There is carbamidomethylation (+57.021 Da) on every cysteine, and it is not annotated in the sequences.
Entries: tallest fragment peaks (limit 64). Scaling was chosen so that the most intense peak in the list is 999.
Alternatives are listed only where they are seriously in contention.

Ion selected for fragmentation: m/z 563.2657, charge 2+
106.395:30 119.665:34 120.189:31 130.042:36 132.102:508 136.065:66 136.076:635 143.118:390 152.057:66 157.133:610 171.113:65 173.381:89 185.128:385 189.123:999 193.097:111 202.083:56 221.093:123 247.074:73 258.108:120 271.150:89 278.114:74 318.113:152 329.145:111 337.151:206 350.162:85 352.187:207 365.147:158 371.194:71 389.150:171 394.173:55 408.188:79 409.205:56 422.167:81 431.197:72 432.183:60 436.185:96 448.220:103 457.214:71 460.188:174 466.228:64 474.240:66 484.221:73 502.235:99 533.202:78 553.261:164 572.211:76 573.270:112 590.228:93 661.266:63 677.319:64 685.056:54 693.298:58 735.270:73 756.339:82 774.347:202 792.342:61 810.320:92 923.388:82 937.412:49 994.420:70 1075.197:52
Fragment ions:
132.102	y(1)
189.123	y(2)
352.187	y(3)
409.205	y(4)
466.228	y(5)
553.261	y(6)
185.128	b(2)
431.197	b(4)
502.235	b(5)
573.270	b(6)
774.347	b(9)
937.412	b(10)
994.420	b(11)
171.113	y(2)-H2O
677.319	y(8)-H2O
792.342	y(9)-H2O
923.388	y(10)-H2O
484.221	b(5)-H2O
756.339	b(9)-H2O
157.133	a(2)
474.240	a(5)
193.097	GY-CO internal
202.083	SGG internal
221.093	GY internal
247.074	MD internal
258.108	DAA internal
278.114	GGY internal
318.113	MDA internal
365.147	SGGY internal
389.150	MDAA internal
136.076	imm. Y
ID: AIMDAASGGYGL, probability 99%
PTMs: none | Molecular formula: C48H76N12O17S | Calculated monoisotopic mass: 1124.5172 Da | Mass error: -0.3 ppm | Cleavages seen: 9 of 11 | Protein: Heme-binding protein A (hbpA, A0A0D8FTQ9) | Precursor neutral mass: 1124.517 Da | Order not fixed by the main ion series: A1-I2, M3-D4

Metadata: Material from Ferrimicrobium acidiphilum DSM 19497 was analysed. Recorded for this sample: strain: DSM 19497; material: cells. Protein digestion was performed with trypsin. The instrument was Orbitrap Fusion, and the fragmentation method was HCD.